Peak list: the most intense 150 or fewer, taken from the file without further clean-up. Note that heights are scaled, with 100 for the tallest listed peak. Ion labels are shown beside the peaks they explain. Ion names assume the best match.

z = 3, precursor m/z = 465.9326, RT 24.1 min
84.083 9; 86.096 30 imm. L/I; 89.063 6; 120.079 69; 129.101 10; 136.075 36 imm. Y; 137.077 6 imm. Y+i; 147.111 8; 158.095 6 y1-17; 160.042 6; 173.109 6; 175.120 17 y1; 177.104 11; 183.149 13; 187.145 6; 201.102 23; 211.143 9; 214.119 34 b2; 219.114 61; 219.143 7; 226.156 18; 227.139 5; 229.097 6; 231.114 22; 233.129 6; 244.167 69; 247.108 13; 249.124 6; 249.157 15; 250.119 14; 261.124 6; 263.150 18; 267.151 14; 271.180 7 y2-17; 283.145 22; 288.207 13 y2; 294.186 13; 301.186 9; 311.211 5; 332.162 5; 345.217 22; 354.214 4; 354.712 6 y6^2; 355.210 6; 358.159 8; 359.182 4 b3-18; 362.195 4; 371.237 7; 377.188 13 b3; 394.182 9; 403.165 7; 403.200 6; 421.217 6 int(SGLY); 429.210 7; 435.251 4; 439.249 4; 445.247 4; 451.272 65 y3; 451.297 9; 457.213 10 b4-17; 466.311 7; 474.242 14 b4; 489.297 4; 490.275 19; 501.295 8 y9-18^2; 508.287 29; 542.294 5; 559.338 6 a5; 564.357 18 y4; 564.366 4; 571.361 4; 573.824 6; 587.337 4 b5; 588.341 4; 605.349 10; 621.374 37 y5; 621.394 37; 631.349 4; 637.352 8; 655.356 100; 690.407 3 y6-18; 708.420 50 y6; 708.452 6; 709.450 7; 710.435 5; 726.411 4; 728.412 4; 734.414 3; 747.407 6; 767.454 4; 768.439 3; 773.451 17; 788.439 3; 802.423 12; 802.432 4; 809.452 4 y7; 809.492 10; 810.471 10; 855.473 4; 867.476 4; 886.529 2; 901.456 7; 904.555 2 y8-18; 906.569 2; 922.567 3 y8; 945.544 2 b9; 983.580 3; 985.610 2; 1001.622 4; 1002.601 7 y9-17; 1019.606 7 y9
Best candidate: VNYPLTSGLYLR
ID confidence: 99%
PTMs: none | Formula: C65H102N16O18 | Intensity explained: 30% | Bond coverage: 10 of 11 | Protein's organism: Schistosoma haematobium

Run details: The sample material stems from Schistosoma haematobium. Recorded for this sample: run type: fraction series; strain: Egyptian strain; extract: OFFGEL fraction, trypsin digest; fraction: 22. The peptides result from digestion with trypsin. Acquired on TripleTOF 5600.